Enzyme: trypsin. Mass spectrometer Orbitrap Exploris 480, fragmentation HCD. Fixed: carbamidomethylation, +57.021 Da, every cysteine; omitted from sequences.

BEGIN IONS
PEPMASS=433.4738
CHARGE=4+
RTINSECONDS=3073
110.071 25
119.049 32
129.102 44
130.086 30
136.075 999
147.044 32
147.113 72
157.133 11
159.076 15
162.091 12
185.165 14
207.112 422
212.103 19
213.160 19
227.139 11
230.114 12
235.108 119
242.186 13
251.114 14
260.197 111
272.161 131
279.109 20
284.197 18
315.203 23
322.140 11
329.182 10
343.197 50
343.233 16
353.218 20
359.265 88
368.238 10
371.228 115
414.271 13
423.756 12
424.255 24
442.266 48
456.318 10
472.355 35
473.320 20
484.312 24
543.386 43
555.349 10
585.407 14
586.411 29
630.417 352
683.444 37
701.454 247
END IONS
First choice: LPALDEIHAGLHGHGGH (tentative, 60%)
Measured neutral mass: 1729.866 Da
Peak annotations: 110.07 [Imm-H]
Probably co-isolated: YASAIVLK (2+, m/z 432.76): 147.11 [y(1)], 235.11 [b(2)], 260.20 [y(2)], 322.14 [b(3)], 359.27 [y(3)], 543.39 [y(5)], 630.42 [y(6)], 701.45 [y(7)]